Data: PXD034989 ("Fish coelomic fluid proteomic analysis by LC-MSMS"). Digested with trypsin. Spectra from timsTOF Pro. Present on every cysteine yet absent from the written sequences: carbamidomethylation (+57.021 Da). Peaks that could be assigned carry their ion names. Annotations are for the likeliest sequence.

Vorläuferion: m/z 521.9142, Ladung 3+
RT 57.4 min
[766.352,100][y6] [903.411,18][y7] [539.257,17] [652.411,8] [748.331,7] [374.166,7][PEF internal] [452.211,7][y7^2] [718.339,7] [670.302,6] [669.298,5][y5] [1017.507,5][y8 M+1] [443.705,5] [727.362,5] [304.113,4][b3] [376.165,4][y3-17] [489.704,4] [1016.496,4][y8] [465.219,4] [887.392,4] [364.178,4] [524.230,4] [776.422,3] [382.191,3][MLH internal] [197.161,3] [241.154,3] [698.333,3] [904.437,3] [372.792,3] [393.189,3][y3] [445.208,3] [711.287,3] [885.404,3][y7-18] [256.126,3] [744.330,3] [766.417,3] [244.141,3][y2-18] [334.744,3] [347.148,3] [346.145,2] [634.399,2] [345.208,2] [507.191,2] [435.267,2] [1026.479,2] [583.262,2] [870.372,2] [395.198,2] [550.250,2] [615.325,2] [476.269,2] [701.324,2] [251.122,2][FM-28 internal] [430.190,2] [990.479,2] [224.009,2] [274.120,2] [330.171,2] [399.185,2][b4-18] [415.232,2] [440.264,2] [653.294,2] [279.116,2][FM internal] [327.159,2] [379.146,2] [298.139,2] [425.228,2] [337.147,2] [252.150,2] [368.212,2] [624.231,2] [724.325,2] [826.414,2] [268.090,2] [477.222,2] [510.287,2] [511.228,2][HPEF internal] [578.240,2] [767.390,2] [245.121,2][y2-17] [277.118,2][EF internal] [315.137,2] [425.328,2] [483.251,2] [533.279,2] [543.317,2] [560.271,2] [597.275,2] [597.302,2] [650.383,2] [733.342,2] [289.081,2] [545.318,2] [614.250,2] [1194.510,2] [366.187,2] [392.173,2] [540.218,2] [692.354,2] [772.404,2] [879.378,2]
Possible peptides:
* TSDLMLHPEFMSR (confident, 99%)
Calculated monoisotopic mass: 1562.7221 Da | Precursor error: -0.9 ppm | Bonds covered: 6 of 12 | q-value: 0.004 | Observed mass: 1562.721 Da | Stretches of unproven order: T1-D3, L4-M5, E9-F10, M11-R13